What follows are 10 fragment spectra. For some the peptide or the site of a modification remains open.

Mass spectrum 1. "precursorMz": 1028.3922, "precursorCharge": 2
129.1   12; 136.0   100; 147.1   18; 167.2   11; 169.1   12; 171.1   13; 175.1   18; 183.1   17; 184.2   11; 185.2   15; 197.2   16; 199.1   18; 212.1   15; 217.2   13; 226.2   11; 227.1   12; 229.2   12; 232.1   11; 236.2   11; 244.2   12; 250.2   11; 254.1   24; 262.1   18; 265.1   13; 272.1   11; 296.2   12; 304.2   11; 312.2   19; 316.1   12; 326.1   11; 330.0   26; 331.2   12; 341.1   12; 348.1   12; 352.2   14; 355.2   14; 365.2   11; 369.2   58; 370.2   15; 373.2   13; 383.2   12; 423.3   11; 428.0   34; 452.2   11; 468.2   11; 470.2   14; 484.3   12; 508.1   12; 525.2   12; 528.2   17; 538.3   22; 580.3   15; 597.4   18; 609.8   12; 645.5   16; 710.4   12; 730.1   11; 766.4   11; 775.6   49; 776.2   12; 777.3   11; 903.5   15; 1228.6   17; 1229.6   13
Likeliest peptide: S[Phospho]PSESMEPLDSDYFEDK
Estimated confidence: 55%
Other possibilities: SPSES[Phospho]MEPLDSDYFEDK - 30%; SPS[Phospho]ESMEPLDSDYFEDK - 10%
The site of the modification is ambiguous.
Peak annotations for the first candidate:
m/z 129.1: y1-H2O
m/z 136.0: Imm-Y
m/z 147.1: y1
m/z 167.2: b2-H3PO4
m/z 244.2: y2-H2O
m/z 254.1: b3-H3PO4
m/z 262.1: y2
m/z 265.1: b2
m/z 352.2: b3
m/z 373.2: y3-H2O
m/z 383.2: b4-H3PO4
m/z 470.2: b5-H3PO4
m/z 538.3: y4
m/z 903.5: y7
m/z 1228.6: y10
m/z 1229.6: y10 M+1

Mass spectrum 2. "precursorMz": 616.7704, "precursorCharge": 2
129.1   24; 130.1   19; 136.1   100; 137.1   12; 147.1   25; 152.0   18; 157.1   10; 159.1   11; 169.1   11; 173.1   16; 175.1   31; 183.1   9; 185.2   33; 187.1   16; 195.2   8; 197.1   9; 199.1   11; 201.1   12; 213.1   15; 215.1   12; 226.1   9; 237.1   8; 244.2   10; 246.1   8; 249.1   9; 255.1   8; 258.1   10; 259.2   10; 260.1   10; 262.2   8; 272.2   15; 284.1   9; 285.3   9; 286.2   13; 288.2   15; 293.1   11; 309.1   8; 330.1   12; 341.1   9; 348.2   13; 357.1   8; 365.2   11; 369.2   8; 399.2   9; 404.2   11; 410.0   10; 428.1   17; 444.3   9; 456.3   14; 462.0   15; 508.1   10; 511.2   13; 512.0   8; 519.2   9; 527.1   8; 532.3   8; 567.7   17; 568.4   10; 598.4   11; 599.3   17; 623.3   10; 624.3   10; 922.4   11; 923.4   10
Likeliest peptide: unidentified

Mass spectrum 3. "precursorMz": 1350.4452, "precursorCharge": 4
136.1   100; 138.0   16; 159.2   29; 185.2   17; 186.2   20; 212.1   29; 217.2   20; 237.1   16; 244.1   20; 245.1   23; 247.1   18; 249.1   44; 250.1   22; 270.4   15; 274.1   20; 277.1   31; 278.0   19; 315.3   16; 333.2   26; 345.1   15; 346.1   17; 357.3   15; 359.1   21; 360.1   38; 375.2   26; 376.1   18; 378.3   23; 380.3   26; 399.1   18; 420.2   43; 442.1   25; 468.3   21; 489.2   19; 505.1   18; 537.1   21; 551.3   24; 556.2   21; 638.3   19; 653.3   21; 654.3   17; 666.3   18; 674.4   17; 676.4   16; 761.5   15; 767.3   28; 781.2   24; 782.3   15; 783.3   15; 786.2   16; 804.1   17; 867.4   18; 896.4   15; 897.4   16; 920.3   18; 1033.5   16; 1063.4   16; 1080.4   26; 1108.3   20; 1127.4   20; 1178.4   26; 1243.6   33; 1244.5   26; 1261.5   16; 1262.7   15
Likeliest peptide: unassigned

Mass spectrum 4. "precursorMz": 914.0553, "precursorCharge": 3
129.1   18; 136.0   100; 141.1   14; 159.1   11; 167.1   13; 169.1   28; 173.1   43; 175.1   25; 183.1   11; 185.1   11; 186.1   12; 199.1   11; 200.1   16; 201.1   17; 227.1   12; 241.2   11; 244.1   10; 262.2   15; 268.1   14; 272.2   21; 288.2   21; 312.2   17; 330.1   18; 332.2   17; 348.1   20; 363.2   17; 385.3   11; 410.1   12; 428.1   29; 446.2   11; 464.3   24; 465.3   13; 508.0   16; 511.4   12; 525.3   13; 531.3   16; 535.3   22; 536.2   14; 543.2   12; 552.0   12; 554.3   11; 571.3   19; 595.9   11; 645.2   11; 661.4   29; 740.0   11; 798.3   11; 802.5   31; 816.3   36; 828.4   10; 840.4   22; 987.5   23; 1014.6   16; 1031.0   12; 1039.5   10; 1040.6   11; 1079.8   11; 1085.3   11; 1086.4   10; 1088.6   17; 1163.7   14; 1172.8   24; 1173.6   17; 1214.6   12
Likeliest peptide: unknown

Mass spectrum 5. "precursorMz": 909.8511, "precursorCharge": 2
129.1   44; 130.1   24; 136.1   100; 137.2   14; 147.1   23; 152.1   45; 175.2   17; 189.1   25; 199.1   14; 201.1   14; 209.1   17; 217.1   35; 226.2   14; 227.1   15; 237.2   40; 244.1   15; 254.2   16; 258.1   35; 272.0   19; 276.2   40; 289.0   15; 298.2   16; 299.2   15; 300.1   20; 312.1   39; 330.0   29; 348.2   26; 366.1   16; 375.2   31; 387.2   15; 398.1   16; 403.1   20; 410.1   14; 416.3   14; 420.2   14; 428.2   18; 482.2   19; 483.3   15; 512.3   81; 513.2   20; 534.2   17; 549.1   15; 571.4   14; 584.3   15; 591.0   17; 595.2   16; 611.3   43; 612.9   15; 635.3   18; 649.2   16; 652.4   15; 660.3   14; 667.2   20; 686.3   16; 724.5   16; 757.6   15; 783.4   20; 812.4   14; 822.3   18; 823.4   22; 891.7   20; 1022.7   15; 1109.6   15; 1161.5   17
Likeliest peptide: SENNS[Phospho]SNS[Phospho]DIVHVEK
Estimated confidence: 45%
Other possibilities: SENNS[Phospho]S[Phospho]NSDIVHVEK - 25%; SENNSS[Phospho]NS[Phospho]DIVHVEK - 20%
The site of the modification is ambiguous.
Peak annotations for the first candidate:
m/z 129.1: y1-H2O
m/z 147.1: y1
m/z 189.1: a2
m/z 199.1: b2-H2O
m/z 217.1: b2
m/z 258.1: y2-H2O
m/z 276.2: y2
m/z 375.2: y3
m/z 420.2: y7^2
m/z 428.2: b4-NH3
m/z 512.3: y4
m/z 513.2: y4 M+1
m/z 595.2: b5-NH3 or y10-H2O^2
m/z 611.3: y5
m/z 724.5: y6
m/z 1109.6: y10-H3PO4

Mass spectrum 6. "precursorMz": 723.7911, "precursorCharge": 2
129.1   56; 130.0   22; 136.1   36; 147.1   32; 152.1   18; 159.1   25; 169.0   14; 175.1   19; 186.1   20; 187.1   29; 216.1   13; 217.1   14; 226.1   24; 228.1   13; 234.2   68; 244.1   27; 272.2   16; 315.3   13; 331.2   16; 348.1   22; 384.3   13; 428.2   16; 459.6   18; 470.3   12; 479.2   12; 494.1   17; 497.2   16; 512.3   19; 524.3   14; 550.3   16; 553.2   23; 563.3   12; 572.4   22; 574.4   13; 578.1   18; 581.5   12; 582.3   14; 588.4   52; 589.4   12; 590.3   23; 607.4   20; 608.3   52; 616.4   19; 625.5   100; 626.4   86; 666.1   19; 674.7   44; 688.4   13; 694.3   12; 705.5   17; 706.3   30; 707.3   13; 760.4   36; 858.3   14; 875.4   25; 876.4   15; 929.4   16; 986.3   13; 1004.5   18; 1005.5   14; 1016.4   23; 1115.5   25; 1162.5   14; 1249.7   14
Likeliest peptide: VSGTEDGERS[Phospho]DSK
Estimated confidence: 99%
Other possibilities: none
Peak annotations:
m/z 129.1: y1-H2O
m/z 147.1: y1
m/z 159.1: a2
m/z 169.0: b2-H2O
m/z 187.1: b2
m/z 216.1: a3 or y2-H2O
m/z 217.1: y2-NH3
m/z 226.1: b3-H2O
m/z 234.2: y2
m/z 244.1: b3
m/z 331.2: y3-H2O
m/z 574.4: y5-H3PO4
m/z 607.4: b11^2
m/z 625.5: y12-H3PO4^2
m/z 674.7: prec-H3PO4^2
m/z 760.4: y7-H3PO4
m/z 858.3: y7
m/z 875.4: y8-H3PO4
m/z 876.4: y8-H3PO4 M+1
m/z 1004.5: y9-H3PO4
m/z 1005.5: y9-H3PO4 M+1
m/z 1115.5: b11-H3PO4
m/z 1162.5: y11-H3PO4
m/z 1249.7: y12-H3PO4

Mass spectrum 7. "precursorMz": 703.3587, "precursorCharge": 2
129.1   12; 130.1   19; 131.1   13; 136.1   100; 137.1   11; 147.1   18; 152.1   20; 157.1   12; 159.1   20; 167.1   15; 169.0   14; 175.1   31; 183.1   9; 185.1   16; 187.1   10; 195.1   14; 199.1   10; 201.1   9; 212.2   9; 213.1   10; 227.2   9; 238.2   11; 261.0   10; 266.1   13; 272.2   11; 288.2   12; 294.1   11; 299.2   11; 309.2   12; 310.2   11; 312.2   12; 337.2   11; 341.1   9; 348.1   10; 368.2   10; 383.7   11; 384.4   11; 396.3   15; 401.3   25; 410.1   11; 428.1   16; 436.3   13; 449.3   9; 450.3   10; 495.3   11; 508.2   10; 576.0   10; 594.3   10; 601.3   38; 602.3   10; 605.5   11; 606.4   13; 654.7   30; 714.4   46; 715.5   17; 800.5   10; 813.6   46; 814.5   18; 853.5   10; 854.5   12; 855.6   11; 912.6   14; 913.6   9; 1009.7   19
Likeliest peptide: SAAS[Phospho]PVVISIPER
Estimated confidence: 90%
Other possibilities: S[Phospho]AASPVVISIPER - 5%
The site of the modification is ambiguous.
Peak annotations for the first candidate:
m/z 157.1: y1-H2O
m/z 159.1: b2
m/z 175.1: y1
m/z 212.2: b3-H2O
m/z 299.2: b4-H3PO4
m/z 401.3: y3
m/z 495.3: b6-H3PO4
m/z 594.3: b7-H3PO4
m/z 601.3: y5
m/z 602.3: y5 M+1
m/z 714.4: y6
m/z 715.5: y6 M+1
m/z 813.6: y7
m/z 814.5: y7 M+1
m/z 912.6: y8
m/z 913.6: y8 M+1
m/z 1009.7: y9

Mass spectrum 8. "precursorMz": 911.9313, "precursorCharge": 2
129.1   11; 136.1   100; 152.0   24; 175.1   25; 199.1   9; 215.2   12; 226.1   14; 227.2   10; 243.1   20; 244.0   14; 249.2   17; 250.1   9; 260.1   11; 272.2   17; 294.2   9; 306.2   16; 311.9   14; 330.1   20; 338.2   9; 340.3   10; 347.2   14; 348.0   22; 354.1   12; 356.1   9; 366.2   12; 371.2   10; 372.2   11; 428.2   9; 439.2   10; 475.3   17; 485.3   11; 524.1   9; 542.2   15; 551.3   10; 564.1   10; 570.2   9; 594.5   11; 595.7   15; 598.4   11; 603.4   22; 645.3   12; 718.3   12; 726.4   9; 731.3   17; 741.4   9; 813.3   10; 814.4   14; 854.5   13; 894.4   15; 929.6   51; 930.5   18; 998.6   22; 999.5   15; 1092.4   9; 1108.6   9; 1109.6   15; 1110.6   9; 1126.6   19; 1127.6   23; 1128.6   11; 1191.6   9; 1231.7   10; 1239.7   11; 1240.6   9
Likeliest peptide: unidentified

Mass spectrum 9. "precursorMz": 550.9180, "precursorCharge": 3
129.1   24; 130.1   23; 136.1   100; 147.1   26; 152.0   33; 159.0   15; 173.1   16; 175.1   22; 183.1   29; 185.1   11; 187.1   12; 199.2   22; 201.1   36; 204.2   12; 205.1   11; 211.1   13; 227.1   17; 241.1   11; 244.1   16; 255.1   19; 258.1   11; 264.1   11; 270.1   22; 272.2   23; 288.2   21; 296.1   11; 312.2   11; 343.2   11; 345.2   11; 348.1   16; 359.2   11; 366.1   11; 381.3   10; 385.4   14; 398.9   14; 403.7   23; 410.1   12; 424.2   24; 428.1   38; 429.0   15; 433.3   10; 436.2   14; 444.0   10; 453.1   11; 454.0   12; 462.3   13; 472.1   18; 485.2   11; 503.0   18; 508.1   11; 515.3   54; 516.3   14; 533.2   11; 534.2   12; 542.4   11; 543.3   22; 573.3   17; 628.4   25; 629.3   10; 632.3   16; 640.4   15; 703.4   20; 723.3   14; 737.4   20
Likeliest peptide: EVGGETGS[Phospho]PELSGVPR
Estimated confidence: 95%
Other possibilities: none
Peak annotations:
m/z 175.1: y1
m/z 201.1: a2
m/z 211.1: b2-H2O
m/z 255.1: y2-NH3
m/z 272.2: y2
m/z 343.2: b4
m/z 428.1: y8^2 or y4
m/z 515.3: y5
m/z 516.3: y5 M+1
m/z 573.3: b6
m/z 628.4: y6
m/z 629.3: y6 M+1

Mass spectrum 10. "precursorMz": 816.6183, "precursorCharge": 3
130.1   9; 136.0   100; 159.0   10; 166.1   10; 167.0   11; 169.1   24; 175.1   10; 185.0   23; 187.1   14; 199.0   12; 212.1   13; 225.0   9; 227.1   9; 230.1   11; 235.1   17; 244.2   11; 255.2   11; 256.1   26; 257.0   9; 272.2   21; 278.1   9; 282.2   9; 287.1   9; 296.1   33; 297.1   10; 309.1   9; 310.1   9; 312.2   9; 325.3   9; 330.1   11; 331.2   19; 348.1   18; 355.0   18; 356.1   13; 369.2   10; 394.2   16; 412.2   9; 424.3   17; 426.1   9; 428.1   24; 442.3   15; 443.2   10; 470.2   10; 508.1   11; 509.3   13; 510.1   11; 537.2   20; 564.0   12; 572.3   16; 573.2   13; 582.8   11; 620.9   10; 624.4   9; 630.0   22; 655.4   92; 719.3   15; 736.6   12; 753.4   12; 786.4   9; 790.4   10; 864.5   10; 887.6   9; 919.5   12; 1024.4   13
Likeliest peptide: no peptide assigned

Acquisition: The origin of the sample is Mus musculus. Mass spectrometer used: Orbitrap Fusion Lumos. Low-resolution MS/MS; allow 0.5 m/z on fragment masses.